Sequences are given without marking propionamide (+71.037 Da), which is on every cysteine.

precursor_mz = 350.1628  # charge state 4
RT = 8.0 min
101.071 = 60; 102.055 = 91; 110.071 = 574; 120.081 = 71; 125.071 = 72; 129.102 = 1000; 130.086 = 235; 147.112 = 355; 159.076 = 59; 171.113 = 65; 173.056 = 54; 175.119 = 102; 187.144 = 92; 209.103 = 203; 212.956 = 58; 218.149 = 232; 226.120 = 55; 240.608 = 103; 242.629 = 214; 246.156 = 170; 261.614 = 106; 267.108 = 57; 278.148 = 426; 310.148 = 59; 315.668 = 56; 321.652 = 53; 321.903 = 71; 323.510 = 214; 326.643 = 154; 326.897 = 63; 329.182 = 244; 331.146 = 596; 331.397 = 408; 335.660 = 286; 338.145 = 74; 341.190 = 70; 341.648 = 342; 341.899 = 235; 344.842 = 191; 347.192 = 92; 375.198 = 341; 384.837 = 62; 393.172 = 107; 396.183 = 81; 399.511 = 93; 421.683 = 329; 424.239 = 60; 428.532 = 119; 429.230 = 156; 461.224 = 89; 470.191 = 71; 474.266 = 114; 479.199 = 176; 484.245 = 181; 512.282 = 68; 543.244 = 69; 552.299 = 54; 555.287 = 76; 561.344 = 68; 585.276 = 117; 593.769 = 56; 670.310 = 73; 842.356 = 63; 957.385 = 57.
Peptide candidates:
1. NPTKDGDDAHEAK, probability 0.99
Precursor mass error: +0.1 ppm | Explained intensity: 52% | Cleavages seen: 12 of 12 | Stretches of unproven order: none
Matched peaks:
y1-H2O: 129.102
Imm-H: 110.071
y5(2+): 278.148
y1: 147.112
y8(2+): 421.683
y6(2+): 335.660
y3-H2O: 329.182
y1-NH3: 130.086
y2: 218.149
y4(2+): 242.629
y4: 484.245
y9(2+): 479.199
y12(3+): 428.532
y7(2+): 393.172
y3: 347.192
Imm-E: 102.055
y11(3+): 396.183
y5: 555.287
int AHE: 338.145
y6: 670.310
y12(4+) iso1: 321.903
y9-H2O(2+): 470.191
y10(2+): 543.244
y8: 842.356
y9: 957.385
y11(2+): 593.769
y12(4+): 321.652

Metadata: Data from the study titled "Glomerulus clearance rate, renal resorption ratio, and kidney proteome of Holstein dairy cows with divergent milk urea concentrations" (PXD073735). The sample originates from Bos taurus. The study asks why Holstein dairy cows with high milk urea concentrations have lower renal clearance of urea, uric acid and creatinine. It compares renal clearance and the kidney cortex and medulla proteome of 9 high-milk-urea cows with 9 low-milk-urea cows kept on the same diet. Conditions of this sample: strain: German Holstein; material: kidney cortex and medulla; medium: total mixed ration, 15% crude protein. Protein digestion was performed with trypsin. The peptides were measured on Q Exactive HF.